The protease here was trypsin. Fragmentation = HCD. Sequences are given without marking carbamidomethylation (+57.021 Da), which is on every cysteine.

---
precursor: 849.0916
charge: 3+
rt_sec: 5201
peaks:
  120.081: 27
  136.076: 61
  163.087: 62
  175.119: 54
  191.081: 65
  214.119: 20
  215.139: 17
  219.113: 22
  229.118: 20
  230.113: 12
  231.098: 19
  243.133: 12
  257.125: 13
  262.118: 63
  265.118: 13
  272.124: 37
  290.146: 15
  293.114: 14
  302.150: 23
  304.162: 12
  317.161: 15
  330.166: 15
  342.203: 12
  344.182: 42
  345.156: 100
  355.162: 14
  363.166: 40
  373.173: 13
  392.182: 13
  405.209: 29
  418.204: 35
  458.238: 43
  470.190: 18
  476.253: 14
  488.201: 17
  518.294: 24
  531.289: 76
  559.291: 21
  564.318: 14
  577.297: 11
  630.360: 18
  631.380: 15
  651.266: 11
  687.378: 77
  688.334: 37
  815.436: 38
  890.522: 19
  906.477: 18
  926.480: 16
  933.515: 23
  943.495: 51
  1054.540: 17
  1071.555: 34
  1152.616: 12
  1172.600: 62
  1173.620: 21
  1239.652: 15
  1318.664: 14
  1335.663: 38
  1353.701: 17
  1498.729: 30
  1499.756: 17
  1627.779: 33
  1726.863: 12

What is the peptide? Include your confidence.
1. (+43.01)-FATLTELVEYYTQQQGVLQDR - secure, 99%

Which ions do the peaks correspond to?
- 175.119: y1
- 290.146: y2
- 418.204: y3
- 531.289: y4
- 630.360: y5
- 687.378: y6
- 815.436: y7
- 943.495: y8
- 1071.555: y9
- 1172.600: y10
- 1335.663: y11
- 1498.729: y12
- 1627.779: y13
- 191.081: b1
- 262.118: b2
- 363.166: b3
- 476.253: b4
- 577.297: b5
- 345.156: b3-H2O
- 458.238: b4-H2O
- 559.291: b5-H2O
- 688.334: b6-H2O
- 163.087: a1
- 215.139: int. TL
- 229.118: int. VE
- 230.113: int. TQ
- 231.098: int. TE
- 243.133: int. EL
- 257.125: int. QQ
- 265.118: int. YT
- 293.114: int. EY
- 342.203: int. ELV
- 344.182: int. LTE
- 392.182: int. VEY
- 120.081: F immonium
- 136.076: Y immonium

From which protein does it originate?
Tyrosine-protein phosphatase non-receptor type 6 (PTPN6, P29350), residues 69 to 89.

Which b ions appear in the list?
b1, b2, b3, b4 and b5.

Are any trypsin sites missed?
It has none.

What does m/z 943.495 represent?
The m/z 943.495 peak is y8, meaning the last 8 residues (QQGVLQDR), charge 1+.